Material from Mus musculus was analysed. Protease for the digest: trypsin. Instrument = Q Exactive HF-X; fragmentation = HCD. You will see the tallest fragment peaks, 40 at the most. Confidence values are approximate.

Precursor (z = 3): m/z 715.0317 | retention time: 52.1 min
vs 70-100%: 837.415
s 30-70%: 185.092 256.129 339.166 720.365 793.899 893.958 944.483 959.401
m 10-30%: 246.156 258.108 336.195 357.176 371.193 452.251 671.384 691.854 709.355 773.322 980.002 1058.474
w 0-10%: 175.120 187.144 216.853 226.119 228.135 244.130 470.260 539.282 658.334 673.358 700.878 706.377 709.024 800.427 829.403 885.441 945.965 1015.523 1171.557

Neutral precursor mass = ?
The m/z less the proton mass (1.00728), all multiplied by 3, is 2142.073 Da.

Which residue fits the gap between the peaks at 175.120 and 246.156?
The observed gap, 71.036, agrees with the residue mass of alanine (A), 71.037.

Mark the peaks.
m/z 175.12: y1+
m/z 246.16: y2+
m/z 671.38: y6+
m/z 336.20: y6++
m/z 800.43: y7+
m/z 691.85: y12++
m/z 720.37: y13++
m/z 793.90: y14++
m/z 837.42: y15++
m/z 893.96: y16++
m/z 944.48: y17++
m/z 980.00: y18++
m/z 1015.52: y19++
m/z 185.09: b2+
m/z 256.13: b3+
m/z 357.18: b4+
m/z 470.26: b5+
m/z 885.44: y16-NH3++
m/z 339.17: b4-H2O+
m/z 452.25: b5-H2O+
m/z 539.28: b6-H2O+
m/z 228.14: a3+
m/z 709.02: precursor-H2O+++
m/z 709.36: precursor-NH3+++
m/z 226.12: int(AAT-H2O)
m/z 244.13: int(AAT)

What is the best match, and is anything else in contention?
(ac)-AAATLSFGPEREAEPAKEAR
ID confidence: 99%
Competing matches: none close

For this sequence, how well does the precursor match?
The error is +1.3 ppm relative to the theoretical m/z of 715.0308.

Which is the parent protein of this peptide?
Nischarin (Nisch, Q80TM9), residues 2 to 21.

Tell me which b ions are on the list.
b2, b3, b4 and b5.